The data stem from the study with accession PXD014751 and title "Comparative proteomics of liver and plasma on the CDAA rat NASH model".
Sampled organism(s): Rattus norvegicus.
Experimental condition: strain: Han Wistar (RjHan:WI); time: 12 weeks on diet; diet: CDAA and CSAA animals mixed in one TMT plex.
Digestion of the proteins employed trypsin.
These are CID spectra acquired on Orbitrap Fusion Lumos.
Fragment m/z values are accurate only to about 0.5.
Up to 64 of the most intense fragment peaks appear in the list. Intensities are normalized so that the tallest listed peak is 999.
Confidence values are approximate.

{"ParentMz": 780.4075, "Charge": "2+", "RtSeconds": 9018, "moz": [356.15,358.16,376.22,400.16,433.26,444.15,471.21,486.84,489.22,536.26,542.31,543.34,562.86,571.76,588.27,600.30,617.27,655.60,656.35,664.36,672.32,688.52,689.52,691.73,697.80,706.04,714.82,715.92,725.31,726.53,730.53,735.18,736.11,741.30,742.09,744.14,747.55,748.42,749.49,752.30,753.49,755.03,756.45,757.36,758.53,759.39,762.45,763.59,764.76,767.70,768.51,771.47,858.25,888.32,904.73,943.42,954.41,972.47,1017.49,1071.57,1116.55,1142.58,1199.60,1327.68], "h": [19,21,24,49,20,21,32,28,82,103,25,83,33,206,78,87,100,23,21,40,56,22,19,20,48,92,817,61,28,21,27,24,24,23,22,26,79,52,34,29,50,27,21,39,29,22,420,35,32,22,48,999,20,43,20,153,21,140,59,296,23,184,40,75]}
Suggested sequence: (+229.16)-DVVENGEVAGQTL
Estimated confidence: confident, 99%
Molecular formula: C63[13C]4H111N16[15N]O25 | Calculated monoisotopic mass: 1558.8042 Da | Share of listed intensity explained: 43% | Cleavages seen: 8 of 12 | Observed mass: 1558.800 Da | Termini: one end was not made by the enzyme
Explained peaks:
400.16: y4-H2O
444.15: b2
471.21: y5-H2O
489.22: y5
543.34: b3
588.27: y6
672.32: b4
756.45: y8-H2O
757.36: y8-NH3
768.51: b5-H2O
771.47: prec-H2O++
954.41: b7-H2O
972.47: b7
1017.49: y10
1071.57: b8
1116.55: y11
1142.58: b9
1199.60: b10
1327.68: b11